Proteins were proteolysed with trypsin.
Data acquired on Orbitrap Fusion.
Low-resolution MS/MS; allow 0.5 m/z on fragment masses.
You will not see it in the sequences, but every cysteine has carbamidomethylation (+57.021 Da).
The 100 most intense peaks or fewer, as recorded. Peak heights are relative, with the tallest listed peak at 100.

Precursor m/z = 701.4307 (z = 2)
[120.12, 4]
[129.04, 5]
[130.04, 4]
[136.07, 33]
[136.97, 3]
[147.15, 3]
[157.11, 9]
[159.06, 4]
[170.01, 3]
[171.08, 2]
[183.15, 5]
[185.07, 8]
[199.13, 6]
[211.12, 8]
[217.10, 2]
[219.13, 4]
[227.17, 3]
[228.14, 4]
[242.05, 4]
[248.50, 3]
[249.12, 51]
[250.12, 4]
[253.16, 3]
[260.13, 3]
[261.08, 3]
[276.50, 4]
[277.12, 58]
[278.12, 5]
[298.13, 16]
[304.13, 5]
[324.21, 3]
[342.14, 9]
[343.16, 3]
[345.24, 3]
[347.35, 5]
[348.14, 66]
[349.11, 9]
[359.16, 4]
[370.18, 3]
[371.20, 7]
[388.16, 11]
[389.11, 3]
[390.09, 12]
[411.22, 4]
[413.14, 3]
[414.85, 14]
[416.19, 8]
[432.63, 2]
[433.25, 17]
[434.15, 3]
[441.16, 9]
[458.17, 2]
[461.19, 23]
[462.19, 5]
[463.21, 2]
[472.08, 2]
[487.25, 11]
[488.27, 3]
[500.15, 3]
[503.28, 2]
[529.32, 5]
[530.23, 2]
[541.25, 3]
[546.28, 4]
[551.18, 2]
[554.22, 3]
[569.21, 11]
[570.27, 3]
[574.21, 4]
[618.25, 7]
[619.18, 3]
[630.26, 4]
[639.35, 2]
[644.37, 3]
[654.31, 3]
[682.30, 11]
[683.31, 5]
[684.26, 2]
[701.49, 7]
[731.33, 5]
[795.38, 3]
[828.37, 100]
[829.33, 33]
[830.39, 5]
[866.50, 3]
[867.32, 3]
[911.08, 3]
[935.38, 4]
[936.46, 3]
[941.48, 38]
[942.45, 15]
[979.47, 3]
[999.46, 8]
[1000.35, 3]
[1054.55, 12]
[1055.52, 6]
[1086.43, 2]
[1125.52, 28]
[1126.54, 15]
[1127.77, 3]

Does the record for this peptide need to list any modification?
Negative.

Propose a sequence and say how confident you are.
YLAILPLMVQLK
Assignment confidence: 99%

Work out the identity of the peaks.
828.37 [y7], 348.14 [b3], 277.12 [b2], 249.12 [a2], 941.48 [y8], 829.33 [y7 iso1], 1125.52 [y10 or b10-NH3], 461.19 [b4], 433.25 [a4], 942.45 [y8 iso1], 414.85 [y7 2+], 1054.55 [y9], 487.25 [y4], 388.16 [y3], 618.25 [y5], 1055.52 [y9 iso1], 462.19 [b4 iso1], 129.04 [y1-H2O], 731.33 [y6], 546.28 [a5], 574.21 [b5], 242.05 [y2-H2O], 370.18 [y3-H2O], 619.18 [y5 iso1], 147.15 [y1], 260.13 [y2], 488.27 [y4 iso1], 389.11 [y3 iso1]